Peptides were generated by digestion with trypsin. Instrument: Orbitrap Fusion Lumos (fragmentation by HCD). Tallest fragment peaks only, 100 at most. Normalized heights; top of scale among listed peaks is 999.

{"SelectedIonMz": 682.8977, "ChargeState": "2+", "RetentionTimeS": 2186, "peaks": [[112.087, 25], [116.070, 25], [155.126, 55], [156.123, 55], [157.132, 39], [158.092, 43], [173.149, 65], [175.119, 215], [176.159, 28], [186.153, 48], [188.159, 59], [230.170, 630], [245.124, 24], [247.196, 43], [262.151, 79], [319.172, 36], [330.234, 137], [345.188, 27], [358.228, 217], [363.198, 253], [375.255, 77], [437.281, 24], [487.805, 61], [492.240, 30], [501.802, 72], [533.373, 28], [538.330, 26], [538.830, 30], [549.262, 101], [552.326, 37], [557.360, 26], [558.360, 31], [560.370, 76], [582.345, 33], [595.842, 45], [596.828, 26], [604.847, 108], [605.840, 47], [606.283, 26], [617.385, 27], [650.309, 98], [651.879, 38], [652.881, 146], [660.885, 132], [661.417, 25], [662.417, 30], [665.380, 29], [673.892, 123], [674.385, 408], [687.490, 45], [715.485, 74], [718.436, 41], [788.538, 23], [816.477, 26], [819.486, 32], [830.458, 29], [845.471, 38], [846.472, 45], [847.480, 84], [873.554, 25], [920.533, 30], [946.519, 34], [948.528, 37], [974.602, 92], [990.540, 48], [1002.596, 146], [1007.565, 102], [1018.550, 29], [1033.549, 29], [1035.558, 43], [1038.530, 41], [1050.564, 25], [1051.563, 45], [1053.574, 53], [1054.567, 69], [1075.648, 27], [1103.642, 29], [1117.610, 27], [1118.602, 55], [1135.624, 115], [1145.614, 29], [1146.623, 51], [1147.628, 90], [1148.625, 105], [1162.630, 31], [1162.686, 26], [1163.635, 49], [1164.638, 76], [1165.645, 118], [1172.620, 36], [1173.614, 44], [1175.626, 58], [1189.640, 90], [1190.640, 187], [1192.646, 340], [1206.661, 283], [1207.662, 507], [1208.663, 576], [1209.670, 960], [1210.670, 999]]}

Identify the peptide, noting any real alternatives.
1. [TMT6plex]-QK[TMT6plex]TGETSR: 0.99

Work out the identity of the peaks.
y1 175.119, y2 262.151, y3 363.198, y4 492.240, y5 549.262, y6 650.309, y7 1007.565, b1 358.228, b2 715.485, b4 873.554, b4 2+ 437.281, b5 1002.596, b5 2+ 501.802, b6 1103.642, b6 2+ 552.326, b7 2+ 595.842, y1-NH3 158.092, y2-NH3 245.124, y3-H2O 345.188, y7-NH3 990.540, a1 330.234, a2 687.490, a3 788.538, a5 974.602, a6 1075.648, precursor-H2O 2+ 673.892, precursor-NH3 2+ 674.385, immonium R-NH3 112.087, whole tag 230.170

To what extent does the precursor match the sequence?
Since the calculated m/z is 682.8985, the error works out to -1.2 ppm.

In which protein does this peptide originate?
Activated RNA polymerase II transcriptional coactivator p15 (SUB1, P53999, Homo sapiens), residues 40 to 47; the same sequence is also encoded elsewhere (other genes: 1).

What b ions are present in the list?
b1, b2, b4, b5, b6 and b7.